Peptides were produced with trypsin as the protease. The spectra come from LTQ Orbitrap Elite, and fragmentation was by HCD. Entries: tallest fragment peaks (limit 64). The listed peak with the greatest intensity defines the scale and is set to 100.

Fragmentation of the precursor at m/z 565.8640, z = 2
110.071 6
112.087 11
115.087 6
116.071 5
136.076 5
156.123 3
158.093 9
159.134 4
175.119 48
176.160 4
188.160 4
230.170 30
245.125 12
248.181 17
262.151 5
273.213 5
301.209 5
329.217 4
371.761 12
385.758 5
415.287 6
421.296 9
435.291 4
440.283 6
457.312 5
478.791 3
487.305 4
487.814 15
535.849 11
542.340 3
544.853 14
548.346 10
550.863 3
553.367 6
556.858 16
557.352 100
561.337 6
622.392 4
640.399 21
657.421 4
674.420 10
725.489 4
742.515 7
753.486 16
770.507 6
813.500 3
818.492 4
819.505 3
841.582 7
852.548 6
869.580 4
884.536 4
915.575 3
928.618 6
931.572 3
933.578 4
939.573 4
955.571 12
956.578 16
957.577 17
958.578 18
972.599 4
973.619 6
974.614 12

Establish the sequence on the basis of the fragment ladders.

Precursor m/z = 565.8640, charge = 2+, neutral mass = 1129.713 Da.

y series, read from the C-terminus, beginning at water plus a proton (19.018):
y1 175.119: +156.101 = R
y2 262.151: +87.032 = S
y 561.337: +299.186 = an unassigned stretch
y 674.420: +113.083 = L/I
Between the last y ion and the whole peptide (MH+): 456.30 = tentatively A + R, or L/I + N, or Q + V, after taking off the terminal +229.16, order unknown

For the b series, read from the N-terminus and start from a proton (1.007):
b1 301.209: +300.202 = A with the terminal +229.16
b2 457.312: +156.103 = R
b4 657.421: +200.109 = tentatively L/I + S, or T + V, order unknown
b5 770.507: +113.086 = L/I
b6 869.580: +99.073 = V
Subtracting water and the last b ion from MH+: 243.13 = tentatively R + S, order unknown

b 657.421 plus y 561.337 differs from the neutral mass plus two protons by 87.03 = S

The peptide assignment is [+229.1629]-ARLSLVSR, for which the calculated mass is 1129.713 Da. These steps cannot tell L from I.

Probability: 99%
Matched peaks: 557.352 precursor-NH3 2+, 175.119 y1, 230.170 tag ion, 640.399 b4-NH3, 753.486 b5-NH3, 556.858 precursor-H2O 2+, 245.125 y2-NH3, 112.087 R-NH3 immonium, 674.420 y6, 158.093 y1-NH3, 841.582 a6, 742.515 a5, 553.367 b3-NH3, 852.548 b6-NH3, 440.283 b2-NH3, 770.507 b5, 561.337 y5, 262.151 y2, 385.758 b5 2+, 457.312 b2, 273.213 a1, 301.209 b1, 329.217 b4 2+, 435.291 b6 2+, 657.421 b4, 869.580 b6, 813.500 y7-NH3